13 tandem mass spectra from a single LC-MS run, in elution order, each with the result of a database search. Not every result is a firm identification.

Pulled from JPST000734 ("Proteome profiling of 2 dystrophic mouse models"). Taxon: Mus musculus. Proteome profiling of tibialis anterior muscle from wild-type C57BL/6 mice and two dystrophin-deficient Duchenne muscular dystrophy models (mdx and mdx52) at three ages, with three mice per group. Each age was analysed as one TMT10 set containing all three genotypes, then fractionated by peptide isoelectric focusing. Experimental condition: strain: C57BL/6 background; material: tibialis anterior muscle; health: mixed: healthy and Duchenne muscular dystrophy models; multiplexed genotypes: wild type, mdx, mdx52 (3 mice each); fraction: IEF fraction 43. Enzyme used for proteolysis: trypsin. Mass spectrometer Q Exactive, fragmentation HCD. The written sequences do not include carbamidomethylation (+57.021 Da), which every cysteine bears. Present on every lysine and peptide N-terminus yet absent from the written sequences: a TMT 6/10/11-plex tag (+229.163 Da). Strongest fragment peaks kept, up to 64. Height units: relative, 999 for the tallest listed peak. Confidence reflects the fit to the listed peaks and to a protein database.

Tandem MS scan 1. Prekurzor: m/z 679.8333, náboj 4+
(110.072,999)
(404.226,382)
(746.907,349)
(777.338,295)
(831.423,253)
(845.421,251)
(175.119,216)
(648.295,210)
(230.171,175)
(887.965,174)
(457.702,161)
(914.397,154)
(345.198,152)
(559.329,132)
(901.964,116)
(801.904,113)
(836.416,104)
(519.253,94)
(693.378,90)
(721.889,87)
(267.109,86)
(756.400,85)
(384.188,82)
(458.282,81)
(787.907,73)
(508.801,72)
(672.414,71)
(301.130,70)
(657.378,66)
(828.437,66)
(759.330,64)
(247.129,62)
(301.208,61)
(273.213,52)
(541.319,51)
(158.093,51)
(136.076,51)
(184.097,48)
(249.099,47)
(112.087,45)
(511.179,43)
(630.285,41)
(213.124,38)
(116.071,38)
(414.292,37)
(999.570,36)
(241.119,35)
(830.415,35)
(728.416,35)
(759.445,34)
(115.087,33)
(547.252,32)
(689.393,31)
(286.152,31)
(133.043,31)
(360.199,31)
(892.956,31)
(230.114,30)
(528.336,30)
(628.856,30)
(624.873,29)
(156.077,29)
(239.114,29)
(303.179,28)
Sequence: DLTLSTRPE[+14.0157]EGCSLHEEDTQR (0.75); DLTLSTRPEE[+14.0157]GCSLHEEDTQR (0.10)
Peaks accounted for for the first candidate:
mz,ion
110.072,immonium H
112.087,immonium R-NH3
133.043,immonium C(cam)
158.093,y1-NH3
175.119,y1
213.124,PE[+14.0157]-CO internal
230.114,TQ internal
230.171,tag ion
239.114,HE-CO internal
241.119,PE[+14.0157] internal
249.099,HE-H2O internal
267.109,HE internal
286.152,y2-NH3
303.179,y2
345.198,b1
404.226,y3
457.702,y7^2
458.282,b2
508.801,b7^2
511.179,HEED internal
519.253,y4
541.319,b3-H2O
559.329,b3
628.856,b9^2
630.285,y5-H2O
648.295,y5
672.414,b4
693.378,b10^2
721.889,b11^2
759.330,y6-H2O
759.445,b5
777.338,y6
801.904,b12^2
836.416,b13-H2O^2
845.421,b13^2
892.956,b14-H2O^2
901.964,b14^2
914.397,y7
999.570,b7-NH3

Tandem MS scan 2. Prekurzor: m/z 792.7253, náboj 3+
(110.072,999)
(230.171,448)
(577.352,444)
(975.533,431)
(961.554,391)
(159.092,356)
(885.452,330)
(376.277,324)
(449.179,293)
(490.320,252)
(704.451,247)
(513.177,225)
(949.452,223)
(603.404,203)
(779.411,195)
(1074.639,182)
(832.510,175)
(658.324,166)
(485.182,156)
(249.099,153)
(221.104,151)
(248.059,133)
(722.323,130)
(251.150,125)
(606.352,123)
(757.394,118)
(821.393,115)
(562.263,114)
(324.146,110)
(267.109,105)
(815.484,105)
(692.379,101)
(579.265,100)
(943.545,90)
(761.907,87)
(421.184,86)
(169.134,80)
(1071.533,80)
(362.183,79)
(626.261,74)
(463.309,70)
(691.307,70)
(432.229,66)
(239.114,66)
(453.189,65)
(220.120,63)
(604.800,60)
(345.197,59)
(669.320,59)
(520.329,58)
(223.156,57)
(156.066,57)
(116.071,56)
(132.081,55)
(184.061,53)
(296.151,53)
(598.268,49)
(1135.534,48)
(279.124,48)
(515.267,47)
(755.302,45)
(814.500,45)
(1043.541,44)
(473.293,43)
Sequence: DSM[+15.9949]E[+14.0157]VQWHEPVSDGGSK (0.90)
Peaks accounted for:
mz,ion
110.072,immonium H
159.092,immonium W
223.156,y2-H2O^2
230.171,tag ion
345.197,b1
376.277,y1
432.229,b2
453.189,WHE internal
463.309,y2
515.267,b3-CH4SO
520.329,y3
577.352,y4
579.265,b3
658.324,b4-CH4SO
692.379,y5
722.323,b4
757.394,b5-CH4SO
779.411,y6
821.393,b5
885.452,b6-CH4SO
949.452,b6
975.533,y8
1071.533,b7-CH4SO
1135.534,b7

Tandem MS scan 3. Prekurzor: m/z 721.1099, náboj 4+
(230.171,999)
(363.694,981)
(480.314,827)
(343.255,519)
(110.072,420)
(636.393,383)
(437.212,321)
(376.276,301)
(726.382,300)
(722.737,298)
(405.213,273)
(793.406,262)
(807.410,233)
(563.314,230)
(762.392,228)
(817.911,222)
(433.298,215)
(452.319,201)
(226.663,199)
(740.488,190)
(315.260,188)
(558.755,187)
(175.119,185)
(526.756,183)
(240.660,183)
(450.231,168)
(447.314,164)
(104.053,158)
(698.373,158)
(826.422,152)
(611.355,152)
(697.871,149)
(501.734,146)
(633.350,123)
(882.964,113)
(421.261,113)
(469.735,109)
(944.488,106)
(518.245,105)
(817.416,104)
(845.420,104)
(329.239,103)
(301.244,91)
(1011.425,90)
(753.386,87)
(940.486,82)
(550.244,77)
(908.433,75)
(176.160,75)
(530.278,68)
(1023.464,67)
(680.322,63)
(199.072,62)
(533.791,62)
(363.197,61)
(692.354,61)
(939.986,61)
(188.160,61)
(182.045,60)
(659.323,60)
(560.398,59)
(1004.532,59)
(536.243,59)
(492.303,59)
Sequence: LHMDM[+15.9949]ENLQEEKDTEISSTR picked at isotope +1 (0.99)
Peaks accounted for:
mz,ion
104.053,immonium M
110.072,immonium H
175.119,y1
230.171,tag ion
240.660,b2^2
315.260,a1
343.255,b1
363.197,y3
363.694,b4^2
437.212,b5^2
450.231,y4
452.319,a2
480.314,b2
501.734,b6^2
550.244,b7-NH3^2
558.755,b7^2
563.314,y5
611.355,b3
633.350,y9^2
692.354,y6
697.871,y10^2
698.373,y10^2+i
726.382,b4
753.386,y11-H2O^2
762.392,y11^2
793.406,y7
817.416,y12-H2O^2
817.911,y12-NH3^2
826.422,y12^2
882.964,y13^2
908.433,y8
939.986,y14^2
940.486,y14^2+i

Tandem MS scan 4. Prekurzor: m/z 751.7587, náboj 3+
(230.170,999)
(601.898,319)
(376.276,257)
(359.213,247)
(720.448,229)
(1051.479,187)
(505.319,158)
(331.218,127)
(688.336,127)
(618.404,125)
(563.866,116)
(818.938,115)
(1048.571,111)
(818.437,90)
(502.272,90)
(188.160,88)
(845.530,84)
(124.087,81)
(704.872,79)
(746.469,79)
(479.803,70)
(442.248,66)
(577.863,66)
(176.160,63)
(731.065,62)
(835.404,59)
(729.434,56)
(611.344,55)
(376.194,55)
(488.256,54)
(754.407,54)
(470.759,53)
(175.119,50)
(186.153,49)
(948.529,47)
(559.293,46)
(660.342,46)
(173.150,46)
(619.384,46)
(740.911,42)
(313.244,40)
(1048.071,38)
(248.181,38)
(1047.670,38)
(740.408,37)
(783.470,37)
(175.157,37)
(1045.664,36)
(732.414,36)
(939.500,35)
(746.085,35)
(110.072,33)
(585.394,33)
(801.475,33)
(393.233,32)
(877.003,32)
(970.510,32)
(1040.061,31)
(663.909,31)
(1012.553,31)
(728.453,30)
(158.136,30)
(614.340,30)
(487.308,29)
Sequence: EE[+14.0157]GEFTDKVQIEK (0.85)
Peaks accounted for:
mz,ion
230.170,tag ion
331.218,a1
359.213,b1
376.276,y1
487.308,y2-H2O
502.272,b2
505.319,y2
559.293,b3
585.394,KVQ internal
601.898,y6^2
618.404,y3
660.342,a4
688.336,b4
704.872,b8^2
728.453,y4-H2O
729.434,y4-NH3
746.085,precursor-NH3^3
746.469,y4
754.407,b9^2
783.470,y9^2
818.437,b10^2
818.938,b10^2+i
835.404,b5
845.530,y5
939.500,b12^2
1051.479,b7

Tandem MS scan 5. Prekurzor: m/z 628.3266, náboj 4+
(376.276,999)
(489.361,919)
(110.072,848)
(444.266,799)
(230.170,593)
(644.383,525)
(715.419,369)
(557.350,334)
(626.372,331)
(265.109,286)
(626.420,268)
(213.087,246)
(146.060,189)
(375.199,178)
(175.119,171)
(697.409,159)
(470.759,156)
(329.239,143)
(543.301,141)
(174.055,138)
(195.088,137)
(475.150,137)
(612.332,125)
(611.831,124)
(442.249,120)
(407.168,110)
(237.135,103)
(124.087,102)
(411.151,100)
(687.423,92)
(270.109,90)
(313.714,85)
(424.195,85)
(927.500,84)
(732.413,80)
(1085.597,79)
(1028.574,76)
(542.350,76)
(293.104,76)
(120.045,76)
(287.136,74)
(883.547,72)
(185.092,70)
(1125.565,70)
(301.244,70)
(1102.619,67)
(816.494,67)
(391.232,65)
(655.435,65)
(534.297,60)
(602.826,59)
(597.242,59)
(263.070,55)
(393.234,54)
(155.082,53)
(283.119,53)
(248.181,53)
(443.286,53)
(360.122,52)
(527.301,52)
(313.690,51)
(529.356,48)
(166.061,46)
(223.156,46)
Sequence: VDISAPDM[+15.9949]DVHGPDW[+3.9949]HLK (0.90)
Peaks accounted for:
mz,ion
110.072,immonium H
155.082,GP internal
185.092,PD-CO internal
195.088,HG internal
213.087,PD internal
230.170,tag ion
237.135,VH internal
263.070,DM[+15.9949] internal
270.109,GPD internal
301.244,a1
313.714,y3^2
329.239,b1
360.122,PDM[+15.9949] internal
376.276,y1
407.168,HGPD internal
444.266,b2
475.150,PDM[+15.9949]D internal
489.361,y2
529.356,a3
534.297,y7-H2O^2
543.301,y7^2
557.350,b3
602.826,y8-H2O^2
611.831,y8^2
612.332,y8^2+i
626.372,b4-H2O
626.420,y3
644.383,b4
687.423,a5
697.409,b5-H2O
715.419,b5
816.494,y4
927.500,b7
1028.574,y6
1085.597,y7
1125.565,b9-CH4SO

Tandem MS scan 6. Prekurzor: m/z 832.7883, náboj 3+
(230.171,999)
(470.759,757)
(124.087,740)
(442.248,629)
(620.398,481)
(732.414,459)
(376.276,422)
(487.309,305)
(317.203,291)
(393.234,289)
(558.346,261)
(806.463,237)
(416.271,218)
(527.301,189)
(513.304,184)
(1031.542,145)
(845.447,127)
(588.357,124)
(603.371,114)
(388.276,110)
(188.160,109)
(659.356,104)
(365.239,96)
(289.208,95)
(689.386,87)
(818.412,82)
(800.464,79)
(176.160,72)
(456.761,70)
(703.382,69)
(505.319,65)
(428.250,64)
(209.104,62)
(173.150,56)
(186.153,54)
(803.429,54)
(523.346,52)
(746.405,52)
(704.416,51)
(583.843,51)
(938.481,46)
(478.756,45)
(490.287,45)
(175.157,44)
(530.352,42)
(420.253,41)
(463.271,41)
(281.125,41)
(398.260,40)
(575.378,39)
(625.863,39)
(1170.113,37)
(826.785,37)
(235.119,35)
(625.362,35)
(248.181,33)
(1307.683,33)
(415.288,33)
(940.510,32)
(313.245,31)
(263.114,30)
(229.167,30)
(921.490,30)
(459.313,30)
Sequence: SVAAMGGIDGKEDGEPFK picked at isotope +1 (0.99)
Peaks accounted for:
mz,ion
230.171,tag ion
289.208,a1
317.203,b1
376.276,y1
388.276,a2
398.260,b2-H2O
416.271,b2
459.313,a3
487.309,b3
523.346,y2
530.352,a4
558.346,b4
603.371,y3-NH3
620.398,y3
659.356,DGKE internal
689.386,b5
732.414,y4-NH3
746.405,b6
803.429,b7
806.463,y5
826.785,precursor-NH3^3
845.447,b13^2
921.490,y6
938.481,b15^2
1031.542,b9

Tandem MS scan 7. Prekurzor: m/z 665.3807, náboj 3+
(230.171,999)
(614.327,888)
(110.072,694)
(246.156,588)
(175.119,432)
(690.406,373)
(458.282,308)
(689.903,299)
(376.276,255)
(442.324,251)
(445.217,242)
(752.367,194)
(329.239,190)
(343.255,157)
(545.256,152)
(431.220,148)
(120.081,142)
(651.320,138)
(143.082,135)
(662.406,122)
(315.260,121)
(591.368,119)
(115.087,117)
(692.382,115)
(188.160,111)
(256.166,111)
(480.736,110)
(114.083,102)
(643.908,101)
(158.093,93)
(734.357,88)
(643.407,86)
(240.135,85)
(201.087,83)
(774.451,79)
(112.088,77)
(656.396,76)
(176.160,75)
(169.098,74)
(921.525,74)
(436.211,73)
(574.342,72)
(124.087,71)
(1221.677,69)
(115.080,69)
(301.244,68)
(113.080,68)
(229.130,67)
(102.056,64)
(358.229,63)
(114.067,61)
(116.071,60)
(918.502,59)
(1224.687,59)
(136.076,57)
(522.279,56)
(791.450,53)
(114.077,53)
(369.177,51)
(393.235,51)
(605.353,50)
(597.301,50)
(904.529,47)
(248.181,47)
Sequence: LDFSITKDPAAEAR picked at isotope +2 (0.99)
Peaks accounted for:
mz,ion
102.056,immonium E
112.088,immonium R-NH3
120.081,immonium F
158.093,y1-NH3
175.119,y1
229.130,y2-NH3
230.171,tag ion
240.135,PAA internal
246.156,y2
315.260,a1
343.255,b1
369.177,PAAE internal
458.282,b2
574.342,TKD internal
597.301,y6-NH3
605.353,b3
614.327,y6
689.903,b8^2
690.406,b8^2+i
692.382,b4

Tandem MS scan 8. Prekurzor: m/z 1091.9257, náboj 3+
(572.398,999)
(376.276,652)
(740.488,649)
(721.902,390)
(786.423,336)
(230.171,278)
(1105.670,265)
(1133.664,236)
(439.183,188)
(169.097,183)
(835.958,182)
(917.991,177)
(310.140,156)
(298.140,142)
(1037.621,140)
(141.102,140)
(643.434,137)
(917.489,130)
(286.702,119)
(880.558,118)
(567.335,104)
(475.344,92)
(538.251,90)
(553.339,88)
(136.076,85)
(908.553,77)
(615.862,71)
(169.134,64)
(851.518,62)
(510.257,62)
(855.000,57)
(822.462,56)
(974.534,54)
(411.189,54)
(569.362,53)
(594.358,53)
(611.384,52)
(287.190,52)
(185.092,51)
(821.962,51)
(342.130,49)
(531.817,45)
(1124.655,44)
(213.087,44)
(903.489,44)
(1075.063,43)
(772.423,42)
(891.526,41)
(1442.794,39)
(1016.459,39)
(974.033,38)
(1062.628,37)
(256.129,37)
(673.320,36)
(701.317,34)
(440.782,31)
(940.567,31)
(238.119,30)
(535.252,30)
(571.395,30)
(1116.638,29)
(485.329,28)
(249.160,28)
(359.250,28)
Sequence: GPARPSLPGAPPDEVYLSDSPAEPAPVK picked at isotope +1 (0.99)
Peaks accounted for:
mz,ion
136.076,immonium Y
141.102,PA-CO internal
169.097,PA internal
185.092,PS internal
213.087,PD internal
230.171,tag ion
238.119,SPA-H2O internal
256.129,SPA internal
286.702,y3^2
287.190,b1
298.140,PAE internal
310.140,PPD internal
342.130,PDE internal
359.250,y1-NH3
376.276,y1
439.183,PPDE internal
475.344,y2
531.817,b9^2
535.252,PGAPPD internal
538.251,PPDEV internal
567.335,b10^2
572.398,y3
594.358,b4-NH3
611.384,b4
615.862,b11^2
643.434,y4
701.317,PPDEVY internal
721.902,b13^2
740.488,y5
786.423,b14^2
835.958,b15^2
851.518,y6-H2O
880.558,a7
891.526,b7-NH3
908.553,b7
917.489,b16^2
917.991,b16^2+i
940.567,y7
974.033,b17^2
974.534,b17^2+i
1037.621,y8
1062.628,b9
1075.063,b19^2
1105.670,a10
1116.638,b10-NH3
1124.655,y9
1133.664,b10
1442.794,b13

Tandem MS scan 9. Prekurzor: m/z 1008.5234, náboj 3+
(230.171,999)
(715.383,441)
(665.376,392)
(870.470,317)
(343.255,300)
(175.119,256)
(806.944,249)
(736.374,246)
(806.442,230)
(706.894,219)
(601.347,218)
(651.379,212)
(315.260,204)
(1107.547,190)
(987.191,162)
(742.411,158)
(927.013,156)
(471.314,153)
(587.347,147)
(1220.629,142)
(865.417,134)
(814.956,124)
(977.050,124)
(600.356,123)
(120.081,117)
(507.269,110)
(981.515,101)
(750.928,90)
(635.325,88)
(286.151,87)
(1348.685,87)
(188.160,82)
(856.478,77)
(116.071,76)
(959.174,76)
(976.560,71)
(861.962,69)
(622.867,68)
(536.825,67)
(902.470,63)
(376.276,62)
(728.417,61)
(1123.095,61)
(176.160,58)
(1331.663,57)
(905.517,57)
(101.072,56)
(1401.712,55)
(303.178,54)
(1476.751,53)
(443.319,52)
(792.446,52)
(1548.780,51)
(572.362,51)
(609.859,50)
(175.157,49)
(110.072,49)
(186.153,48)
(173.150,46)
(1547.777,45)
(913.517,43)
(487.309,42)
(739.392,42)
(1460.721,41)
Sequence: LQEDKEQM[+15.9949]AQQLVE[+14.0157]ETQGFQR (0.85)
Peaks accounted for:
mz,ion
101.072,immonium Q
120.081,immonium F
175.119,y1
230.171,tag ion
286.151,y2-NH3
303.178,y2
315.260,a1
343.255,b1
443.319,a2
471.314,b2
487.309,KE internal
507.269,y4
536.825,b5^2
572.362,a3
600.356,b3
601.347,b6^2
635.325,y5
665.376,b7^2
715.383,b4
736.374,y6
865.417,y7
902.470,b11^2
987.191,precursor-CH4SO^3
1107.547,y9
1220.629,y10
1331.663,y11-NH3
1348.685,y11
1547.777,y13
1548.780,y13+i

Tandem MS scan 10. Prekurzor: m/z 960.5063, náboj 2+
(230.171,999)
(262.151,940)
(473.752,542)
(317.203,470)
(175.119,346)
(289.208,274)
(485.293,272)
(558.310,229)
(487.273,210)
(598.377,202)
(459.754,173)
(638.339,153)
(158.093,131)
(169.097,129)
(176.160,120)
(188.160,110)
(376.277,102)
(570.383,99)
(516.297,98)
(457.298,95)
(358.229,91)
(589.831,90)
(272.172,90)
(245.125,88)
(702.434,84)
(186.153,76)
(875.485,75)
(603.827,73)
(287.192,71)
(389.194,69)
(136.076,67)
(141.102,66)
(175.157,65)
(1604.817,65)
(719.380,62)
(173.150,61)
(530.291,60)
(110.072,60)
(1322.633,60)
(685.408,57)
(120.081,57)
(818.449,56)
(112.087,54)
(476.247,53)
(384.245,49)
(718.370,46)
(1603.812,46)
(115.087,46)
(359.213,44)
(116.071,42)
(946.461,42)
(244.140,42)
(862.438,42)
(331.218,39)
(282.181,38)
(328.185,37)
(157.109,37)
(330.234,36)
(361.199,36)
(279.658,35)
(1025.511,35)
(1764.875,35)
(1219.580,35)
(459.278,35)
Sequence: SPAISW[+3.9949]VNNLEVDSR (0.90)
Peaks accounted for:
mz,ion
112.087,immonium R-NH3
157.109,y1-H2O
158.093,y1-NH3
175.119,y1
230.171,tag ion
244.140,y2-H2O
245.125,y2-NH3
262.151,y2
282.181,PAI internal
289.208,a1
317.203,b1
457.298,a3
476.247,y4
485.293,b3
570.383,a4
598.377,b4
685.408,b5
718.370,y6
875.485,b6
946.461,y8
1322.633,y11
1603.812,y14
1604.817,y14+i

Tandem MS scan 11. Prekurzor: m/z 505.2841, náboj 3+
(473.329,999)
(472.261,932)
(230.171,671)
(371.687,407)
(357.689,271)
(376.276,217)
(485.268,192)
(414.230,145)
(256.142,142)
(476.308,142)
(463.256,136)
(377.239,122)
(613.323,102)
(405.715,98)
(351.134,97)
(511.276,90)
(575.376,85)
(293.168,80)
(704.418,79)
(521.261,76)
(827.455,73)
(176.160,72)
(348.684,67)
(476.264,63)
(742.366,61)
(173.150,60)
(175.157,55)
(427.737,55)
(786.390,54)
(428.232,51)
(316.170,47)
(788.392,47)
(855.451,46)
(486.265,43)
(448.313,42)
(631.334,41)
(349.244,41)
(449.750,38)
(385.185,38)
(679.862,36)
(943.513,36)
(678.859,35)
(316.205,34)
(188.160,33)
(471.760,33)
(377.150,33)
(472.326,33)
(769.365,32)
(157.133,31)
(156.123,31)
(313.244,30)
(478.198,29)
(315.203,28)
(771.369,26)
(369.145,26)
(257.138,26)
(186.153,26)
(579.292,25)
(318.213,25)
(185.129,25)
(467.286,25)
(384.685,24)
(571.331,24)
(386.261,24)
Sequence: FVVELADPK + a calcium ion in place of two protons (+37.947 Da) (site open) (0.90)
Peaks accounted for:
mz,ion
230.171,tag ion
349.244,a1
376.276,y1
377.239,b1
448.313,a2
473.329,y2
476.308,b2
571.331,y3-NH3
575.376,b3
742.366,b4
827.455,a5
855.451,b5

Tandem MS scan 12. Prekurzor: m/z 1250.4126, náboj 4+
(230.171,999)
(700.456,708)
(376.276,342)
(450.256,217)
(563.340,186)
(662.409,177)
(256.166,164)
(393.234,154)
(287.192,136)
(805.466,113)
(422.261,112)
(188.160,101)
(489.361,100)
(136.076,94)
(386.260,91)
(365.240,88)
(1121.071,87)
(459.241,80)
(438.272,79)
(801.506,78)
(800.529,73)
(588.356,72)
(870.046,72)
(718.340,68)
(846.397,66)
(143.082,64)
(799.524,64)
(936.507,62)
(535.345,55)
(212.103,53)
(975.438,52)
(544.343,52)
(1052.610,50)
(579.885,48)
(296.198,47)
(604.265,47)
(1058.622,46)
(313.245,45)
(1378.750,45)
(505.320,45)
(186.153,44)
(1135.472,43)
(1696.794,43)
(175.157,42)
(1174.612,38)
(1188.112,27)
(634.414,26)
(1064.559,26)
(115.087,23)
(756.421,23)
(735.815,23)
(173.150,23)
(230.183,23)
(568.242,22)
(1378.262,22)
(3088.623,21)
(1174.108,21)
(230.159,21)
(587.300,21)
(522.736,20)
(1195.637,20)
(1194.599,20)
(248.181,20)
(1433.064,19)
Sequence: GYIVEM[+15.9949]QEEGTTDWKPVNEPDKLLTACECVVPNLK picked at isotope +3 (0.70); GYIVEMQEEGTTDW[+15.9949]KPVNEPDKLLTACECVVPNLK picked at isotope +3 (0.10)
Peaks accounted for for the first candidate:
mz,ion
136.076,immonium Y
230.171,tag ion
287.192,b1
296.198,VVP internal
376.276,y1
422.261,a2
450.256,b2
489.361,y2
535.345,a3
563.340,b3
634.414,a4
662.409,b4
700.456,y4
756.421,DWKP internal
799.524,y5
800.529,y5+i
1058.622,y7

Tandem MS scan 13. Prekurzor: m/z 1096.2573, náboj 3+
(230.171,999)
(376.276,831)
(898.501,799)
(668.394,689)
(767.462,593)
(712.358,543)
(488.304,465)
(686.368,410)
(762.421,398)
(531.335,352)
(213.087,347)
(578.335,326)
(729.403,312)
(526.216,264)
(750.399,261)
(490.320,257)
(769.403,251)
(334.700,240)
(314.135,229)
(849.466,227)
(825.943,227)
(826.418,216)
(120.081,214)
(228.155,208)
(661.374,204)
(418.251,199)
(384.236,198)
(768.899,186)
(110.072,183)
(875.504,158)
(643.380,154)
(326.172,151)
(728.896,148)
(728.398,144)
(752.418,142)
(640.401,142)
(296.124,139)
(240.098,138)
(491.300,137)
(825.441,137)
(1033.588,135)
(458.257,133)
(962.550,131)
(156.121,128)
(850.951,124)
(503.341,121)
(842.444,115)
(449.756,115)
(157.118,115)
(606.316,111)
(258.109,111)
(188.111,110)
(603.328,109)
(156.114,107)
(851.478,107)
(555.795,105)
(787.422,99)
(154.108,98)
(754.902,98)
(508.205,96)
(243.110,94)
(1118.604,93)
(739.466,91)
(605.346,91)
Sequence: TSIHVMPDTPDILLSRVNQITM[+15.9949]SDK picked at isotope +1 (0.70); TSIHVMPDTPDILLSRVN[+0.9840]QITM[+15.9949]SDK (0.20); TSIHVMPDTPDILLSRVNQ[+0.9840]ITM[+15.9949]SDK (0.10)
Peaks accounted for for the first candidate:
mz,ion
110.072,immonium H
213.087,PD internal
230.171,tag ion
243.110,NQ internal
296.124,PDT-H2O internal
314.135,PDT internal
326.172,PDI internal
334.700,b4^2
376.276,y1
384.236,b5^2
418.251,b2
449.756,b6^2
491.300,y2
503.341,a3
526.216,PDTPD internal
531.335,b3
555.795,b8^2
578.335,y3
606.316,b9^2
640.401,a4
661.374,y4-CH4SO
668.394,b4
712.358,b11^2
739.466,a5
762.421,y5-CH4SO
767.462,b5
768.899,b12^2
769.403,b12^2+i
825.441,b13^2
825.943,b13^2+i
826.418,y5
875.504,y6-CH4SO
898.501,b6